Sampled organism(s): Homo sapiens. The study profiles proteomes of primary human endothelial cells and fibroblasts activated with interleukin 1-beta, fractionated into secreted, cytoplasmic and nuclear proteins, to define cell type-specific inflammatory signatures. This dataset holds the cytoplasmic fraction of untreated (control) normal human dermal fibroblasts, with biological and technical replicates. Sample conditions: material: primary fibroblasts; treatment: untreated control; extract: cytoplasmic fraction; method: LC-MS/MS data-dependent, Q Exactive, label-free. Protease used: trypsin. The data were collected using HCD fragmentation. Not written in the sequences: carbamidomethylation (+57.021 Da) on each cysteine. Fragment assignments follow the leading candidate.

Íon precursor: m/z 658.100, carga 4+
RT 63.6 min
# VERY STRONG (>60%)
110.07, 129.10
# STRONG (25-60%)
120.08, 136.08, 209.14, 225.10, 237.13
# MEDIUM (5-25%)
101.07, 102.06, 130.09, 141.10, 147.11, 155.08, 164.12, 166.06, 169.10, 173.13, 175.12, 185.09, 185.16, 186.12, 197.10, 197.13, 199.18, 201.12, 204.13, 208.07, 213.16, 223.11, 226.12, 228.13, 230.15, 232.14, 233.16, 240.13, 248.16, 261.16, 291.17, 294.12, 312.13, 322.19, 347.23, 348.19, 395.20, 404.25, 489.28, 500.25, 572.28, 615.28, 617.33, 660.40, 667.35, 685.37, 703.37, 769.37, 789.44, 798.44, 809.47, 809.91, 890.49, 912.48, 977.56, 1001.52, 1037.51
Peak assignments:
| m/z | ion |
|---|---|
| 147.11 | y1 |
| 204.13 | y2 |
| 291.17 | y3 |
| 404.25 | y4 |
| 660.40 | y6 |
| 789.44 | y7 |
| 890.49 | y8 |
| 617.33 | y11(2+) |
| 225.10 | b2 |
| 312.13 | b3 |
| 572.28 | b5 |
| 685.37 | b6 |
| 798.44 | b7 |
| 129.10 | y1-18 |
| 130.09 | y1-17 |
| 186.12 | y2-18 |
| 322.19 | y6-17(2+) |
| 1001.52 | y9-17 |
| 294.12 | b3-18 |
| 667.35 | b6-18 |
| 197.10 | a2 |
| 500.25 | int KQEN |
| 101.07 | Imm-Q |
| 102.06 | Imm-E |
| 110.07 | Imm-H |
| 120.08 | Imm-F |
Candidate sequences:
#1 SHSIFLINVKQENTQTEQKLSGK - strong, 90%
Mods: none
Molecular formula: C114H189N33O38
Calculated monoisotopic mass: 2628.3871 Da
Cleavages seen: 13 of 22
From protein: Kinesin-1 heavy chain (KIF5B, P33176)
Residues: 204-226
Neutral mass: 2628.371 Da